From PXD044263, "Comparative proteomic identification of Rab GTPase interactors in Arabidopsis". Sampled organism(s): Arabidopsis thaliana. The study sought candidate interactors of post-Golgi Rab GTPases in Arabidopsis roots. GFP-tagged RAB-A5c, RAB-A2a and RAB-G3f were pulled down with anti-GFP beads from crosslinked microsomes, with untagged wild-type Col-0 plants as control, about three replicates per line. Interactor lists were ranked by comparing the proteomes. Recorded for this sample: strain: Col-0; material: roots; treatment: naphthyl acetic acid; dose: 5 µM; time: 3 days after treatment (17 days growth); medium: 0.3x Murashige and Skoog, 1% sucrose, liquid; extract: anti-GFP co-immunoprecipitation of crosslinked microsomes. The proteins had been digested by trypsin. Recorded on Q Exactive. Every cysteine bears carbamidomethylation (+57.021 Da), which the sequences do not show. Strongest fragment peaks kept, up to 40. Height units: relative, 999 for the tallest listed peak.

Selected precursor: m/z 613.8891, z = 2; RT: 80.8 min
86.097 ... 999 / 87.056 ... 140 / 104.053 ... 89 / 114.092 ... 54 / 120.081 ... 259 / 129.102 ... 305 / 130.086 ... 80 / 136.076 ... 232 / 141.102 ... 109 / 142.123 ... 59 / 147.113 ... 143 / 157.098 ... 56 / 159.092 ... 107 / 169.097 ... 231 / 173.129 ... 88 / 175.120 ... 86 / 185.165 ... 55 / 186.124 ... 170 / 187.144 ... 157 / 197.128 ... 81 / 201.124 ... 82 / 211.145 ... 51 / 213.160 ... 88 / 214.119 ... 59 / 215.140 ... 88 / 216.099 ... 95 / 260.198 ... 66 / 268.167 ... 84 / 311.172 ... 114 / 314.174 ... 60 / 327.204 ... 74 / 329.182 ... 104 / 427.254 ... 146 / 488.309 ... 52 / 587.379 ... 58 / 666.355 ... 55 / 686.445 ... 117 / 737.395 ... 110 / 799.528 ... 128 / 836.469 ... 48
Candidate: LTNVIVVDILK
Match probability: 99%
Alternative assignments: none found
Elemental formula: C57H103N13O16; Monoisotopic mass: 1225.7646 Da; Precursor error: -0.8 ppm; Bonds covered: 8 of 10; Precursor neutral mass: 1225.764 Da; Residues whose order the peaks leave open: L1-T2, D8-I9
Fragment ions: imm L/I at 86.097, y1-H2O+ at 129.102, int(NV-CO) at 186.124, a2+ at 187.144, int(IVVD) at 427.254, y1+ at 147.113, imm N at 87.056, y7+ at 799.528, y6+ at 686.445, b3-H2O+ at 311.172, b3+ at 329.182, int(TN) at 216.099, b2+ at 215.140, int(VI) at 213.160, b2-H2O+ at 197.128, y1-NH3+ at 130.086, int(NVI) at 327.204, y2+ at 260.198, int(VVD) at 314.174, int(NV) at 214.119, y5+ at 587.379, int(VI-CO) at 185.165, y4+ at 488.309